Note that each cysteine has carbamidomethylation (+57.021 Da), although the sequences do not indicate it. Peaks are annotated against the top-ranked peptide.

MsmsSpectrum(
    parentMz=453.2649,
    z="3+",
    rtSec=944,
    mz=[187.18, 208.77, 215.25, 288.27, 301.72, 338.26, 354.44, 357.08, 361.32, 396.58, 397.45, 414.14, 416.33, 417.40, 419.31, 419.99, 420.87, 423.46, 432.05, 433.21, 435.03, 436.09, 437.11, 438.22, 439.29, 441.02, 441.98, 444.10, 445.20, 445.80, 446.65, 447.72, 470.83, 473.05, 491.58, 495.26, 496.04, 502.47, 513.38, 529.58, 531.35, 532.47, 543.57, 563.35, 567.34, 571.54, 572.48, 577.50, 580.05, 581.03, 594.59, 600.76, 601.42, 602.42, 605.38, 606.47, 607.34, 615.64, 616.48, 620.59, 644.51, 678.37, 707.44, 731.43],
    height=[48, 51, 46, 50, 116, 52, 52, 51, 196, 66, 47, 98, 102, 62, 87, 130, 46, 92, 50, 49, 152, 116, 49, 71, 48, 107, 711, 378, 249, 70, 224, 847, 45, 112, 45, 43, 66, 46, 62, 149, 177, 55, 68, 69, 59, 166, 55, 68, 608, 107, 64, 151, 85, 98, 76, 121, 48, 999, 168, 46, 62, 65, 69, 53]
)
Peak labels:
y2 288.27
y5(2+) 301.72
y3 416.33
y7(2+) 423.46
prec-H2O(3+) 447.72
y8(2+) 473.05
y9(2+) 529.58
y4 531.35
y4 M+1 532.47
y10(2+) 580.05
y5 602.42
y11-H2O(2+) 606.47
y11(2+) 615.64
y6 731.43
Peptide candidates:
#1 KATLVNEADKLR [firm]
PTMs: none
Elemental formula: C58H104N18O19
Monoisotopic mass: 1356.7725 Da
Precursor mass error: +0.3 ppm
Matched intensity: 42%
Bond coverage: 10 of 11
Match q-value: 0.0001
From protein: Aminopeptidase N (Anpep, P15684)
Residues whose order the peaks leave open: L11-R12

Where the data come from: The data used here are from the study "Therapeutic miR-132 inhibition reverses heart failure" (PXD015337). The specimen is from Rattus norvegicus. Sample conditions: material: neonatal rat cardiomyocytes, membrane protein fraction. Digest: trypsin. Analysis was carried out on Orbitrap Fusion Lumos. Fragment masses are of low resolution, good to about 0.5 m/z.